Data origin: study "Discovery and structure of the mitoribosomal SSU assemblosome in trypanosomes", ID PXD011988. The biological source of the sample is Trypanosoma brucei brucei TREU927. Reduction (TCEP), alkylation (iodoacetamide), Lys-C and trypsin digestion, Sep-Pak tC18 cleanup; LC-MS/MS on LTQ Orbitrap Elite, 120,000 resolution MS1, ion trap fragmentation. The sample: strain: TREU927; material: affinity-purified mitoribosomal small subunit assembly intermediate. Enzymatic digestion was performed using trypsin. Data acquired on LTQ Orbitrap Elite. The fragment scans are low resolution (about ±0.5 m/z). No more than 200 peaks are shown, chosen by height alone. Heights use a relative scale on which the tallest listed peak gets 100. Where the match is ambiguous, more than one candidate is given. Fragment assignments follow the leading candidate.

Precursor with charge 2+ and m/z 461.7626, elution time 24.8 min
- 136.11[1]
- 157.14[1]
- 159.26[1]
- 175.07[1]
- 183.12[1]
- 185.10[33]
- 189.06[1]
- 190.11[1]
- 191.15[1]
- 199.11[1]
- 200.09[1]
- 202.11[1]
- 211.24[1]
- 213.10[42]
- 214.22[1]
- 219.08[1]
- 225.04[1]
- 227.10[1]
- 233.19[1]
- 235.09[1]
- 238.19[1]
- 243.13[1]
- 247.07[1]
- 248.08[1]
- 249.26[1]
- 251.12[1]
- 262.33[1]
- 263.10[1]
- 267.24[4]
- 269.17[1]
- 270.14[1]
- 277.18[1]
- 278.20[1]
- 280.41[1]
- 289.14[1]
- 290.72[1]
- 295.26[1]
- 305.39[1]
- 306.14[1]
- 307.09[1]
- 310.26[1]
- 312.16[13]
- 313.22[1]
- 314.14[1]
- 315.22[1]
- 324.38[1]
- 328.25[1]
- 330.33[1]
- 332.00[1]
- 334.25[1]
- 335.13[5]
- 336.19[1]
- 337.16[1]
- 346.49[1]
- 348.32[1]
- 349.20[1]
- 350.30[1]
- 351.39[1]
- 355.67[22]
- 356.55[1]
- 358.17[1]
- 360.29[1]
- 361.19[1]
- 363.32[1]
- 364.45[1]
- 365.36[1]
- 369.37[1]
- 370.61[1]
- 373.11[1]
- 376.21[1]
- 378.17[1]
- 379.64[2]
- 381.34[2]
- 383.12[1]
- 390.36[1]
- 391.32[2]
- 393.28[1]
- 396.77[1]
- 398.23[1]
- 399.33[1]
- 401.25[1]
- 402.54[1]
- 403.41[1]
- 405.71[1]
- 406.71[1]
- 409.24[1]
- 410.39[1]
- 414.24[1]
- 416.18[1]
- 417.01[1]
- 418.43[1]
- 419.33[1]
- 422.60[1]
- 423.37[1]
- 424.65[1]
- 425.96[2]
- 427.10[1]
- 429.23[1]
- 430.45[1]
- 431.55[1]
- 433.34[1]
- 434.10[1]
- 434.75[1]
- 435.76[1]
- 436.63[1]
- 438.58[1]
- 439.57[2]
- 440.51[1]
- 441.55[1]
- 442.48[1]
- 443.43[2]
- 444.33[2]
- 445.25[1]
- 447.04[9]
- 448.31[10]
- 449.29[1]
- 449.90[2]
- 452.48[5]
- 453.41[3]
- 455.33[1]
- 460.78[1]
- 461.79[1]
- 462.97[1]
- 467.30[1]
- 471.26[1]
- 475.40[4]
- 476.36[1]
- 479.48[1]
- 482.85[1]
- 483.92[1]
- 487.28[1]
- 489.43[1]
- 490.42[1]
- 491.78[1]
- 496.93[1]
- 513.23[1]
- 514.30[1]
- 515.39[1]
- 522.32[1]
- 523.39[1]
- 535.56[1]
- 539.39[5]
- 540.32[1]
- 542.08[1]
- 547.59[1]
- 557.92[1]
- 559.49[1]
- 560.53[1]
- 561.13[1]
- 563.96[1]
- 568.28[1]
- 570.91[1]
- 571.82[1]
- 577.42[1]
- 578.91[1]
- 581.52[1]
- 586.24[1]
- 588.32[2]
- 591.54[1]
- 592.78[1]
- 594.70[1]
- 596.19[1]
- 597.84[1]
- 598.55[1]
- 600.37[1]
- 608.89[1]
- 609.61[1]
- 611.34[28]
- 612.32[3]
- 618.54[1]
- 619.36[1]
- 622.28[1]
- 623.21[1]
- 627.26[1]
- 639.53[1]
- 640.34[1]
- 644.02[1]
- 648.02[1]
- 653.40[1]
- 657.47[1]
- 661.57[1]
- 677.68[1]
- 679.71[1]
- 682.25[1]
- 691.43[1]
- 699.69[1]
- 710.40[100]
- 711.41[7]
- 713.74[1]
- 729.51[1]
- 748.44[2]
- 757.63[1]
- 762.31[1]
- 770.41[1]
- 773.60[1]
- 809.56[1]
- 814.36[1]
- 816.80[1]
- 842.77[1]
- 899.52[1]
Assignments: 185.10: a2; 213.10: b2; 312.16: b3; 335.13: y2; 355.67: y5++; 448.31: y3; 449.29: y3 M+1; 475.40: b4; 476.36: b4 M+1; 611.34: y4; 612.32: y4 M+1; 710.40: y5; 711.41: y5 M+1
Putative peptide: LVVYIC(cam)R (0.99)
Modifications: carbamidomethylation on C6; Precursor error: +0.0 ppm; Intensity explained: 67%; Backbone bonds with an ion: 4 of 6; Protein: 30S ribosomal protein S8, putative (Tb10.389.0130, Q388R7); Residues: 250-256